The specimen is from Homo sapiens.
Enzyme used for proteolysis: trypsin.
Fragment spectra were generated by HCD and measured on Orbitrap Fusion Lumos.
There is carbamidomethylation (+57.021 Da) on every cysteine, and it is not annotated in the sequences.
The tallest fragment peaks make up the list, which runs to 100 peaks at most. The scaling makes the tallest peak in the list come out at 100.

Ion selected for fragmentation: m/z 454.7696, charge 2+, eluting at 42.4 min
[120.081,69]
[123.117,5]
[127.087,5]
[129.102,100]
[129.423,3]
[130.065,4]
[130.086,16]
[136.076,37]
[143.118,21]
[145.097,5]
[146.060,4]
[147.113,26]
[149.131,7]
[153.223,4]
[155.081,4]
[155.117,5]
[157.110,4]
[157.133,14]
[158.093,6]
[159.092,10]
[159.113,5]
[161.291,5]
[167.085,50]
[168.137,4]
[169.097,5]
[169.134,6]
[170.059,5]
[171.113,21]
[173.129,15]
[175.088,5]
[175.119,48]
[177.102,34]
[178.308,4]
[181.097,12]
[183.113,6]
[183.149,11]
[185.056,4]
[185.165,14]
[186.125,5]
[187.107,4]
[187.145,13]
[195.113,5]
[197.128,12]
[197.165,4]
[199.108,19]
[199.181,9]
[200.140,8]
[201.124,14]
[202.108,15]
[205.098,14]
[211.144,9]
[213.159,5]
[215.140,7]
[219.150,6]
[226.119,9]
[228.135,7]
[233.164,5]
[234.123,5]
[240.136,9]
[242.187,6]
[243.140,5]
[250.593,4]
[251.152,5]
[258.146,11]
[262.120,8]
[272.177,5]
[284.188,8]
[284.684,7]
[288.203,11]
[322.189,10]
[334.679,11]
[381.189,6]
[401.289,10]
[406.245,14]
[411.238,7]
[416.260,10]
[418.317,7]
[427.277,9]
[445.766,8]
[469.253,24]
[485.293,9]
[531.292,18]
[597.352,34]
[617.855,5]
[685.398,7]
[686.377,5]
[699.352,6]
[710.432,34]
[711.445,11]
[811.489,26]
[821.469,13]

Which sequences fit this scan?
PTIKFFR (99%)

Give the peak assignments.
ion	m/z
imm. F	120.08
y1-18	157.11
y1-17	158.09
a2	171.11
y1	175.12
b2-18	181.10
b2	199.11
y2	322.19
y6^2+	406.25
prec-18^2+	445.77
y3	469.25
y4	597.35
y5	710.43
y6	811.49

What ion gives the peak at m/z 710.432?
Ion: y5. m/z: 710.432. Corresponds to the last 5 residues (IKFFR), charge 1+.

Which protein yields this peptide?
Protein disulfide-isomerase (P4HB, P07237), residues 100 to 106; it is shared, with other genes numbering 1.

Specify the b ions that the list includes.
b2.